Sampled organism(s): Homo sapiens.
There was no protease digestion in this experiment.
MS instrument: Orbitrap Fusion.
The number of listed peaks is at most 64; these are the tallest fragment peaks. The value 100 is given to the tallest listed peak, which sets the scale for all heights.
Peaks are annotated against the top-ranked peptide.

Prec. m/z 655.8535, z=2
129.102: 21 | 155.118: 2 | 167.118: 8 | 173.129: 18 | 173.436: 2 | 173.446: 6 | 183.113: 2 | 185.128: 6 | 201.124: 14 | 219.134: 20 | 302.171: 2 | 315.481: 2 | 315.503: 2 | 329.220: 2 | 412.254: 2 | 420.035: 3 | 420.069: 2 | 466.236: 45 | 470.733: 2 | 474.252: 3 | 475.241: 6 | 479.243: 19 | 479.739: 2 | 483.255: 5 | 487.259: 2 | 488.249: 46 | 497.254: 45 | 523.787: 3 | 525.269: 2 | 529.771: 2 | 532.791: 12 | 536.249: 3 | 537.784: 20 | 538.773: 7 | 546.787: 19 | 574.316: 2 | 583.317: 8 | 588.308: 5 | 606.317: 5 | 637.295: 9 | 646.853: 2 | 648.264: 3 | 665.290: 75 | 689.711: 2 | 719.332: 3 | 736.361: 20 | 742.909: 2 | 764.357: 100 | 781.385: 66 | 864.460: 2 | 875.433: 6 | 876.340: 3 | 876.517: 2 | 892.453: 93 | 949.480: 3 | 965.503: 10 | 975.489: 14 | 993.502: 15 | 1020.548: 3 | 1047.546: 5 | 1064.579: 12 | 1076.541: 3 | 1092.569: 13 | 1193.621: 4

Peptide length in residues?
11 residues.

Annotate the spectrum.
201.124 y2-H2O | 219.134 y2 | 302.171 int. TVT | 329.220 int. VKT | 488.249 b8-H2O^2 | 497.254 b8^2 | 536.249 b4 | 537.784 b9-H2O^2 | 546.787 b9^2 | 588.308 b10-H2O^2 | 637.295 a5 | 646.853 prec-H2O^2 | 648.264 b5-NH3 | 665.290 b5 | 736.361 a6 | 764.357 b6 | 864.460 a7 | 875.433 b7-NH3 | 892.453 b7 | 965.503 a8 | 975.489 b8-H2O | 993.502 b8 | 1064.579 a9 | 1092.569 b9 | 1193.621 b10

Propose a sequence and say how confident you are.
REYSEVKTVTV
Est. probability: 99%